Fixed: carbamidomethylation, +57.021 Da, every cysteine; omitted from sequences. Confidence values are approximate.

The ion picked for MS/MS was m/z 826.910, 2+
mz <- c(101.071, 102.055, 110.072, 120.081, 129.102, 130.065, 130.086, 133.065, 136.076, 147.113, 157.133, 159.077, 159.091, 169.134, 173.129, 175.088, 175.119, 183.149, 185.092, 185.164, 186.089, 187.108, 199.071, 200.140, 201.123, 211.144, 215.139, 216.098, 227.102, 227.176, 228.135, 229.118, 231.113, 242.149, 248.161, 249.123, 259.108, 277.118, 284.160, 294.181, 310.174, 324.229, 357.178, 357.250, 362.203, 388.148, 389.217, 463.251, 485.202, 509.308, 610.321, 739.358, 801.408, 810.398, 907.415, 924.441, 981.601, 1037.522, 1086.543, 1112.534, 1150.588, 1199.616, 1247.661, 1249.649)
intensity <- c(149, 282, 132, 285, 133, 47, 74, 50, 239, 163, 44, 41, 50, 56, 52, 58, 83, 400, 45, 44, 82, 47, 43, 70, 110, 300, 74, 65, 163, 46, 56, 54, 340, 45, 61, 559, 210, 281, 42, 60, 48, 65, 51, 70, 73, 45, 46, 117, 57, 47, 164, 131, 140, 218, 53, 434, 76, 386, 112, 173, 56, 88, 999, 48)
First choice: EFEPLLNAEFTNTK, near certain
Formula: C75H113N17O25; Calculated mass: 1651.8094 Da; Matched intensity: 68%; Bond coverage: 11 of 13; Precursor neutral mass: 1651.805 Da
What each peak is:
| m/z | ion |
|---|---|
| 147.113 | y1 |
| 248.161 | y2 |
| 362.203 | y3 |
| 463.251 | y4 |
| 610.321 | y5 |
| 739.358 | y6 |
| 810.398 | y7 |
| 924.441 | y8 |
| 1037.522 | y9 |
| 1247.661 | y11 |
| 277.118 | b2 |
| 129.102 | y1-H2O |
| 130.086 | y1-NH3 |
| 907.415 | y8-NH3 |
| 259.108 | b2-H2O |
| 388.148 | b3-H2O |
| 485.202 | b4-H2O |
| 102.055 | a1 |
| 249.123 | a2 |
| 183.149 | int. PL-CO |
| 186.089 | int. NA |
| 200.140 | int. LN-CO |
| 211.144 | int. PL |
| 216.098 | int. TN |
| 227.102 | int. EP |
| 227.176 | int. LL |
| 228.135 | int. LN |
| 324.229 | int. PLL |
| 509.308 | int. PLLNA |
| 120.081 | imm. F |

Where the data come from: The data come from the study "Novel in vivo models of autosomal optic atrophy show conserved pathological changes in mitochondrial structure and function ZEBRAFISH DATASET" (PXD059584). Sample from Danio rerio. Sample conditions: material: larval heads. The protease here was trypsin. These spectra were measured on Q Exactive. Peaks come from MaxQuant's processed lists, in which most multiply charged fragments are given as 1+.